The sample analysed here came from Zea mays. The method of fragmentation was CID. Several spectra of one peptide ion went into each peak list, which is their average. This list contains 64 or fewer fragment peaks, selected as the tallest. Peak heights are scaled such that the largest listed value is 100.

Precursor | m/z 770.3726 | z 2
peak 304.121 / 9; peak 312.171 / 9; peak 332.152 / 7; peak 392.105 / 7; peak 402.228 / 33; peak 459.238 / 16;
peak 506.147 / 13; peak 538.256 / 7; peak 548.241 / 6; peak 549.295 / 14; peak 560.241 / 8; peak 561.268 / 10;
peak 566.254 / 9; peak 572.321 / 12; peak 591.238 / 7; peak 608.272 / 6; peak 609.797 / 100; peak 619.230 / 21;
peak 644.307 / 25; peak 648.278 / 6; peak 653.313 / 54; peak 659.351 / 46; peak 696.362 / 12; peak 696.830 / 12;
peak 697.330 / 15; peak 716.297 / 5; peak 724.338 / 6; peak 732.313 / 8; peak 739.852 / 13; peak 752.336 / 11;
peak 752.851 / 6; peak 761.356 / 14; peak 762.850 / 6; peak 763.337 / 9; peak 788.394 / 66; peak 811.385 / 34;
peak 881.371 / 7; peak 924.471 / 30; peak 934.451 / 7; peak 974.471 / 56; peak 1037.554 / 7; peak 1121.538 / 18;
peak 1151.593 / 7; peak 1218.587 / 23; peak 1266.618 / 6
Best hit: FSSPFWESIFHR
Confidence in the match: 0.99
Chemical formula: C75H98N18O18; Theoretical neutral mass: 1538.7306 Da; Bond coverage: 10 of 11
Fragment matches:
peak 304.121 / 9 b3-H2O; peak 312.171 / 9 y2; peak 332.152 / 7 internal SPF; peak 392.105 / 7 unknown; peak 402.228 / 33 unknown; peak 459.238 / 16 y3;
peak 506.147 / 13 unknown; peak 538.256 / 7 a5; peak 548.241 / 6 b5-H2O; peak 549.295 / 14 unknown; peak 560.241 / 8 internal PFWE; peak 561.268 / 10 y8++;
peak 566.254 / 9 b5; peak 572.321 / 12 y4; peak 591.238 / 7 unknown; peak 608.272 / 6 unknown; peak 609.797 / 100 y9++; peak 619.230 / 21 unknown;
peak 644.307 / 25 y10-H2O++; peak 648.278 / 6 unknown; peak 653.313 / 54 y10++; peak 659.351 / 46 y5; peak 696.362 / 12 unknown; peak 696.830 / 12 y11++;
peak 697.330 / 15 y11++ M+1; peak 716.297 / 5 unknown; peak 724.338 / 6 a6; peak 732.313 / 8 unknown; peak 739.852 / 13 unknown; peak 752.336 / 11 b6;
peak 752.851 / 6 unknown; peak 761.356 / 14 precursor-H2O++; peak 762.850 / 6 unknown; peak 763.337 / 9 unknown; peak 788.394 / 66 y6; peak 811.385 / 34 unknown;
peak 881.371 / 7 b7; peak 924.471 / 30 unknown; peak 934.451 / 7 unknown; peak 974.471 / 56 y7; peak 1037.554 / 7 unknown; peak 1121.538 / 18 y8;
peak 1151.593 / 7 unknown; peak 1218.587 / 23 y9; peak 1266.618 / 6 unknown